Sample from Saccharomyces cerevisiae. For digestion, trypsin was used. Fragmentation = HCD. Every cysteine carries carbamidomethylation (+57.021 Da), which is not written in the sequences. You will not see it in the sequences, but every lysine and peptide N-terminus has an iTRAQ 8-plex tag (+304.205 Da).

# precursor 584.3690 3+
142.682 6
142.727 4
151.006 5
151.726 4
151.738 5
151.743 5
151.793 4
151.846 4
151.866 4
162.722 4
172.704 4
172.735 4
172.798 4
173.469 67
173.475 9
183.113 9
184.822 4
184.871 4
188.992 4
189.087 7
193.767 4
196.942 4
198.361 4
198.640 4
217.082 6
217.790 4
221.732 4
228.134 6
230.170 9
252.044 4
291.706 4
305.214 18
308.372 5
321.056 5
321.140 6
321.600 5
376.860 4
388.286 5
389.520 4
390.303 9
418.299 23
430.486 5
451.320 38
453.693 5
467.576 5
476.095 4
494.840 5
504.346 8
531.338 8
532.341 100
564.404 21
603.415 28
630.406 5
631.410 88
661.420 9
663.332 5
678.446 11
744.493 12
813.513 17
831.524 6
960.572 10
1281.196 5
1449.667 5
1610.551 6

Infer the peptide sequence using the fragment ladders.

A neutral mass of 1750.085 Da follows from the precursor at m/z 584.3690 with charge 3+.

We read the y series from the C-terminus, starting from water plus a proton (19.018):
y1 451.320: +432.302 = K(+304.21)
y2 564.404: +113.084 = L/I
y3 678.446: +114.042 = N
MH+ - last y ion: 1072.65 = a gap (residues unknown)

The b series goes from the N-terminus, and its starting value is a proton (1.007):
b1 418.299: +417.292 = L/I with the terminal +304.21
b2 532.341: +114.042 = N
b3 631.410: +99.069 = V
b4 744.493: +113.083 = L/I
b5 831.524: +87.031 = S
b6 960.572: +129.048 = E

Given the precursor mass, the b ion at 960.572 and the y ion at 678.446 break bonds that are 113.08 apart: L/I

LNVLSELNLK is the matched peptide, and its calculated mass is 1750.081 Da. The steps do not tell L from I, so the letters chosen there are not shown by the ladders.

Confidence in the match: very high, 99%
Assigned peaks: [(189.09, "internal SE-28"), (217.08, "internal SE"), (228.13, "internal LN"), (305.21, "intact tag"), (390.30, "a(1)"), (418.30, "b(1)"), (451.32, "y(1)"), (504.35, "a(2)"), (532.34, "b(2)"), (564.40, "y(2)"), (603.42, "a(3)"), (631.41, "b(3)"), (661.42, "y(3)-17"), (678.45, "y(3)"), (744.49, "b(4)"), (813.51, "b(5)-18"), (831.52, "b(5)"), (960.57, "b(6)")]